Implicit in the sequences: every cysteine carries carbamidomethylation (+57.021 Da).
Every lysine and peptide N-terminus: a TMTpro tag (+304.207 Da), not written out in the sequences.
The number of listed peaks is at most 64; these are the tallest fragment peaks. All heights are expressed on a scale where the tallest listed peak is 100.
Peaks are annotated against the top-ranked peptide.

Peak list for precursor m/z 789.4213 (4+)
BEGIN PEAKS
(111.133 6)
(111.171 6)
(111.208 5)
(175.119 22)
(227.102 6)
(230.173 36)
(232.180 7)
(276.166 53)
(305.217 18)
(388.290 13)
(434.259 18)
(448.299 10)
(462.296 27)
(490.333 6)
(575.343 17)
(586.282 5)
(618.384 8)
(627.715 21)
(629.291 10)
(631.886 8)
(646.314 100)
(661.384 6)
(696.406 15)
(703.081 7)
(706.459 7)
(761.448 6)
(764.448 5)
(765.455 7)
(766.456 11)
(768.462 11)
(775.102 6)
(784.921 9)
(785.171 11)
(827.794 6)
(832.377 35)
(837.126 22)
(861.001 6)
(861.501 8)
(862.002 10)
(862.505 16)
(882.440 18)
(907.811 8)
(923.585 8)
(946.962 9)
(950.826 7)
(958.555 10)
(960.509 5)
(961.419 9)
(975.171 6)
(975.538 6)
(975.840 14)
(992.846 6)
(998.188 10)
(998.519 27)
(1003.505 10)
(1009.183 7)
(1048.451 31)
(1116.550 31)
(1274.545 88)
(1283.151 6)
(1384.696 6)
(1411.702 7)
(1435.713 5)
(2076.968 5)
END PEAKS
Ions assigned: [(175.119, "y1"), (227.102, "internal PE"), (276.166, "y2"), (305.217, "intact tag"), (434.259, "b1"), (462.296, "b3 2+"), (490.333, "internal GK"), (575.343, "b5 2+"), (627.715, "b9 3+"), (629.291, "y6-NH3"), (631.886, "b6 2+"), (646.314, "y6"), (696.406, "b7 2+"), (703.081, "b11 3+"), (775.102, "b13 3+"), (784.921, "p-H2O 4+"), (785.171, "p-NH3 4+"), (832.377, "y8"), (837.126, "b15 3+"), (882.440, "y14 2+"), (907.811, "y20 3+"), (923.585, "b3"), (946.962, "y15 2+"), (958.555, "internal PEIEGK"), (960.509, "b19 3+"), (961.419, "y9"), (1003.505, "y16 2+"), (1048.451, "y10"), (1116.550, "y18 2+"), (1274.545, "y12")]
Proposed sequence: EGKPEIEGKPESEGEPGSETR
Confidence: secure, 99%
Other contenders: none close
PTMs: only the fixed ones | Chemical formula: C116[13C]21H223N29[15N]6O48 | Calculated monoisotopic mass: 3153.6611 Da | Bond coverage: 12 of 20 | From protein: Transcription elongation factor A protein-like 4 (TCEAL4, Q96EI5)

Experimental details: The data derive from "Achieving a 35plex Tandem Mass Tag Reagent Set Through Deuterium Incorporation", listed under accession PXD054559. Source species: Homo sapiens. Sample conditions: material: cells. Digestion was done with trypsin. Fragmentation type: HCD.